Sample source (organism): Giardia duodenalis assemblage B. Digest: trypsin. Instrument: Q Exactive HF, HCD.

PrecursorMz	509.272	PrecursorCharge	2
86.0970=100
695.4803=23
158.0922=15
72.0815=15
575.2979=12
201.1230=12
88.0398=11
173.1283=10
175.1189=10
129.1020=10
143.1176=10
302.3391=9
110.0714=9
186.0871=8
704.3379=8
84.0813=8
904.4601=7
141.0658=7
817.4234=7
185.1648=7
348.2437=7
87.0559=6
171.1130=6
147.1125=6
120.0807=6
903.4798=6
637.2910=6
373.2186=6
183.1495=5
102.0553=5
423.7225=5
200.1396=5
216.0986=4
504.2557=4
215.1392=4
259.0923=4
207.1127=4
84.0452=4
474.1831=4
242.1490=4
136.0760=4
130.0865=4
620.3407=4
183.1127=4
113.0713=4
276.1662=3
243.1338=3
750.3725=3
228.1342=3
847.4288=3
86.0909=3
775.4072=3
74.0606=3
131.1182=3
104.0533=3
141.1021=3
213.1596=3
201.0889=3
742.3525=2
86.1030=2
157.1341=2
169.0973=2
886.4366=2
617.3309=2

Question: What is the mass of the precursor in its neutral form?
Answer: From (m/z − 1.00728) × 2 we get 1016.529 Da.

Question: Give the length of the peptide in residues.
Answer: 9 residues.

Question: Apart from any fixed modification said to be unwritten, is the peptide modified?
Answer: No reportable modification.

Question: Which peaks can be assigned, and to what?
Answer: 74.0606 is imm T; 84.0452 is imm E-H2O; 86.0970 is imm L/I; 102.0553 is imm E; 104.0533 is imm M; 158.0922 is y1-NH3+; 173.1283 is a2+; 175.1189 is y1+; 183.1127 is b2-H2O+; 201.1230 is b2+; 215.1392 is int(LE-CO); 243.1338 is int(LE); 276.1662 is y2+; 373.2186 is y3+; 504.2557 is y4+; 575.2979 is y5+; 704.3379 is y6+; 817.4234 is y7+; 886.4366 is y8-H2O+; 904.4601 is y8+

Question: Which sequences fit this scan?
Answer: ISLEAMPTR
Assignment confidence: firm, 99%